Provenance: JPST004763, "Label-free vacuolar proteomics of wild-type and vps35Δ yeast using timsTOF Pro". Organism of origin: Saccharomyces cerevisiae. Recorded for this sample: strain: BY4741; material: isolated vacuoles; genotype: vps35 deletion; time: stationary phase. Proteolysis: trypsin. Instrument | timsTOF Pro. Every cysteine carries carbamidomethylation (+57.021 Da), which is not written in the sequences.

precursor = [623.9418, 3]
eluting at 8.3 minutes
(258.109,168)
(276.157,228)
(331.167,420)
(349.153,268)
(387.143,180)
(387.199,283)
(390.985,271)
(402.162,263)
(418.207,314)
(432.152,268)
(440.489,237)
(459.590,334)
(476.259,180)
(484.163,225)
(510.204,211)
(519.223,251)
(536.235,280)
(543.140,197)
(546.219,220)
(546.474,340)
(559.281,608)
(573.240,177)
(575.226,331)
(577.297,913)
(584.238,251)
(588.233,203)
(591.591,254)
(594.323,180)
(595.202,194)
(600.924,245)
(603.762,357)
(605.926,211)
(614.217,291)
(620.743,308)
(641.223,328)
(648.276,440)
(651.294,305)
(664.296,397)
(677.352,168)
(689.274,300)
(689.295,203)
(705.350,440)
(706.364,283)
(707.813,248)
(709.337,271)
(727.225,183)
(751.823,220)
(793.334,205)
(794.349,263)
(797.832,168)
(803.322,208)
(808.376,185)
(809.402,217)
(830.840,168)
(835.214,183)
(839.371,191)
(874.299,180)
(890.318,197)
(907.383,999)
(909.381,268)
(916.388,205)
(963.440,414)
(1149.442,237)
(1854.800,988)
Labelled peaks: 276.16: y2 +EK; 536.24: y4 +EM; 664.30: y5 +Q; 793.33: y6 +E; 907.38: y7 +N; 476.26: b4; 577.30: b5 +T; 705.35: b6 +Q; 963.44: b8 +EE; 603.76: b10^2 +NE; 797.83: b13^2 +QEM; 510.20: y8-NH3^2; 689.27: y11-NH3^2; 387.20: b3-H2O; 559.28: b5-H2O
Best candidate: KFEATQEENEQEMEK
Confidence: 99%
Modifications: none
Elemental formula: C77H120N20O32S
Mass error: -3.3 ppm
Matched intensity: 32%
Bond coverage: 8 of 14
From protein: Tricalbin-3 (TCB3, Q03640)
Organism: Saccharomyces cerevisiae
Observed mass: 1868.804 Da